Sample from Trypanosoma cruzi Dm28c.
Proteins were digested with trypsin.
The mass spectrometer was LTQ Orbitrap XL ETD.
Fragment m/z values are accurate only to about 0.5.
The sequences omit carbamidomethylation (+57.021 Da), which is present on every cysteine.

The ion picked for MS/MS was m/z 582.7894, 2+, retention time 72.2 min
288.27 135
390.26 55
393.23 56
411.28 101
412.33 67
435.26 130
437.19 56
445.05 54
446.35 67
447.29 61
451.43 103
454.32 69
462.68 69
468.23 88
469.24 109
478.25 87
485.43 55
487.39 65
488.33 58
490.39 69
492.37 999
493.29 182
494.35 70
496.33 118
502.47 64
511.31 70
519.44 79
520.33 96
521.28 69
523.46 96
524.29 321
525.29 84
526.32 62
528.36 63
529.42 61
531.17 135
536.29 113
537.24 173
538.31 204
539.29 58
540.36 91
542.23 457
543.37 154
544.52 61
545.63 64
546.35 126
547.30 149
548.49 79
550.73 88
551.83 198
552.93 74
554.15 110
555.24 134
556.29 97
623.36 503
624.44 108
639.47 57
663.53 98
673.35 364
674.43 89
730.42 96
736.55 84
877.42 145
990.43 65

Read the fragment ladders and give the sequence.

From precursor m/z 582.7894 and charge 2+, the neutral mass comes to 1163.564 Da.

From the C-terminus, the y series, with water plus one proton (19.018) as its origin:
y2 288.27: +269.25 = a gap that may be L/I + R (this step gives no order)
y3 435.26: +146.99 = F
y4 492.37: +57.11 = G
y5 623.36: +130.99 = M
y6 736.55: +113.19 = L/I
End of the y ladder to MH+: 428.02 = an unresolved gap

b ions, from the N-terminus, starting at a proton (1.007):
b(n) 542.23: +541.22 = an unresolved gap
b(n) 673.35: +131.12 = M
b(n) 730.42: +57.07 = G
b(n) 877.42: +147.00 = F
b(n) 990.43: +113.01 = L/I
Spacing between the final b ion and MH+ minus water: 156.13 = R

Partial sequence: {428.02}LMGFLR. Mass does not tell L from I, so L stands for either.

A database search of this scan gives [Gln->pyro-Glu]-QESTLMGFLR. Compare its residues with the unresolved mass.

Gap 428.02 -> [Gln->pyro-Glu]-QEST (428.154)
Peptide mass: 1163.564 Da (calculated).

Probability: 99%
Peak assignments: y4 492.37, y5 623.36, b5 542.23, b6 673.35, b5-H2O 524.29, y4 isotope 493.29, b5 isotope 543.37, b8 877.42, y2 288.27, y3 435.26, y5 isotope 624.44, b4-H2O 411.28, b7 730.42, b6 isotope 674.43, y6 736.55, b9 990.43